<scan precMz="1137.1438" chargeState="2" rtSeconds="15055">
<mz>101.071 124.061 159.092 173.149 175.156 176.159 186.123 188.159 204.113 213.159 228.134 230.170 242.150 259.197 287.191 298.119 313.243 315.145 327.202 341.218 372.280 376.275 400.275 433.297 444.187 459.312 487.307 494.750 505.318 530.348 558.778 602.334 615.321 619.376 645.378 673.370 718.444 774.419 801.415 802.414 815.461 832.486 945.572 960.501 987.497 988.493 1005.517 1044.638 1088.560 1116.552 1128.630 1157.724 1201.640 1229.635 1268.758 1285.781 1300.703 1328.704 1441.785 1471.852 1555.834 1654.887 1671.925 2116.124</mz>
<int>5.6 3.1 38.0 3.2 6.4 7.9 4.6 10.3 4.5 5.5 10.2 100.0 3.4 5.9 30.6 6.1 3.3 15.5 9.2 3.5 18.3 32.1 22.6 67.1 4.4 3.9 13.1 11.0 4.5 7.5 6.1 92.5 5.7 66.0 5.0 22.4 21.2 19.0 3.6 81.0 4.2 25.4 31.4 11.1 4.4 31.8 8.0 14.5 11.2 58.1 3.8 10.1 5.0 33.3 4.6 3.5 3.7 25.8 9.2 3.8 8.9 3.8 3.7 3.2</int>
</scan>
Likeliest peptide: [+229.1629]-GLSDAEWQLVLNVWGK[+229.1629]
Estimated probability: 99%
Mods: a TMT 6/10/11-plex tag on the N-terminus and a TMT 6/10/11-plex tag on K16
Elemental formula: C100[13C]8H167N23[15N]2O28
Calculated mass: 2272.2621 Da
Bond coverage: 15 of 15
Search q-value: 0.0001
Organism: Oryctolagus cuniculus
Neutral mass: 2272.273 Da
Order not fixed by the main ion series: none
Fragment matches: imm Q 101.071 | imm W 159.092 | internal-LV 213.159 | internal-LN 228.134 | intact tag 230.170 | internal-QL 242.150 | a1+ 259.197 | b1+ 287.191 | internal-WQ 315.145 | internal-VLN 327.202 | internal-QLV 341.218 | a2+ 372.280 | y1+ 376.275 | b2+ 400.275 | y2+ 433.297 | internal-EWQ 444.187 | a3+ 459.312 | b3+ 487.307 | b4+ 602.334 | y3+ 619.376 | a5+ 645.378 | b5+ 673.370 | y4+ 718.444 | a6+ 774.419 | b6+ 802.414 | y5-NH3+ 815.461 | y5+ 832.486 | y6+ 945.572 | a7+ 960.501 | b7+ 988.493 | y7+ 1044.638 | a8+ 1088.560 | b8+ 1116.552 | p-NH3++ 1128.630 | y8+ 1157.724 | a9+ 1201.640 | b9+ 1229.635 | y9-NH3+ 1268.758 | y9+ 1285.781 | a10+ 1300.703 | b10+ 1328.704 | b11+ 1441.785 | y10+ 1471.852 | b12+ 1555.834 | b13+ 1654.887

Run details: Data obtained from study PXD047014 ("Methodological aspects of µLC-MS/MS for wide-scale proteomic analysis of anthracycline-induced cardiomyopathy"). Sample: Oryctolagus cuniculus. Protease used: trypsin. The instrument in this experiment was Q Exactive; ions were fragmented by HCD.